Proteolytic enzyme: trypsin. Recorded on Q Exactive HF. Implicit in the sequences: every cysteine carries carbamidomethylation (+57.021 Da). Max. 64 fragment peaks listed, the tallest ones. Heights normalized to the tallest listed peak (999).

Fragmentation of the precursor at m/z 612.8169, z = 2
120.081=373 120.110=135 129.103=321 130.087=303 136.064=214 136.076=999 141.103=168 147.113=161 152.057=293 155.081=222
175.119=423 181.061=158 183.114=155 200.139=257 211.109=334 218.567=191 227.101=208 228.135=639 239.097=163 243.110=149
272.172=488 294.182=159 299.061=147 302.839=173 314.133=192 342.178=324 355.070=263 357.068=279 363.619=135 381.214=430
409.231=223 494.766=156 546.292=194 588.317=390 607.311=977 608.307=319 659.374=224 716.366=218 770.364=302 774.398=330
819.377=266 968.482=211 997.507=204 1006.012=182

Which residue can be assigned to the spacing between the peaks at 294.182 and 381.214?
That is a gap of 87.032, so it matches serine (S) (residue mass 87.032).

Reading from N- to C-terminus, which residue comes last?
Lysine (K)

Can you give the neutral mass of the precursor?
Computed: 1223.619 Da. Method: (m/z − 1.00728) × 2.

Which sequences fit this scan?
VQNIYPESFK [confident]

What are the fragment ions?
y1 147.113
y2 294.182
y3 381.214
y5 607.311
y8 997.507
b2 228.135
b3 342.178
y1-H2O 129.103
y1-NH3 130.087
b2-NH3 211.109
a2 200.139
internal PE 227.101
internal QN 243.110
internal PES 314.133
imm(F) 120.081
imm(Y) 136.076